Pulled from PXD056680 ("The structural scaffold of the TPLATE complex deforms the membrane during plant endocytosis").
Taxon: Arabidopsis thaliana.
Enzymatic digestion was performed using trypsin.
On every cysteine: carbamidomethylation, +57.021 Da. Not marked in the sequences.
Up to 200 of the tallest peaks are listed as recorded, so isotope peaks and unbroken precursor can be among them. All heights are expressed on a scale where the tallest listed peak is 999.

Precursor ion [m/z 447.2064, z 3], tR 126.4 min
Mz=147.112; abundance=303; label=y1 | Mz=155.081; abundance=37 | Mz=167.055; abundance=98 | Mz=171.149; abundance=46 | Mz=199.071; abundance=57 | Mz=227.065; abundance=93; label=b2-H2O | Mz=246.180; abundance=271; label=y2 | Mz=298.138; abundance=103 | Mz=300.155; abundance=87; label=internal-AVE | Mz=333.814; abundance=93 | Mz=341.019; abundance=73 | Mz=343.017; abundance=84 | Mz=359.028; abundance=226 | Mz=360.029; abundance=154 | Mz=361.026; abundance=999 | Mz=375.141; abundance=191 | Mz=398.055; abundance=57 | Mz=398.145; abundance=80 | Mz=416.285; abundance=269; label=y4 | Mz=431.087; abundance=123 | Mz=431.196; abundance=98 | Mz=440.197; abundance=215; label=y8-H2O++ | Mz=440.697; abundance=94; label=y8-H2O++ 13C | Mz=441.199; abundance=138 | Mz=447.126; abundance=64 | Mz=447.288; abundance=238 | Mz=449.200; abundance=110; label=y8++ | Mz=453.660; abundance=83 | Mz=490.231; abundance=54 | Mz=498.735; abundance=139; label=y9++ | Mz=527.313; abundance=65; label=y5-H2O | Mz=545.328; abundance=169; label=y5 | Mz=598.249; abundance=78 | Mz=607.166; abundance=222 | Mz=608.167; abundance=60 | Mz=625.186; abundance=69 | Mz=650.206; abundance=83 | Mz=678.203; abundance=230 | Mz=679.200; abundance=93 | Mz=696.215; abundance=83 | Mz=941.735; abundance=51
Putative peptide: EDVVEAVEGIVK with an iron(III) ion in place of three protons (+52.911 Da); the site is not settled - 90%
Observed mass: 1338.597 Da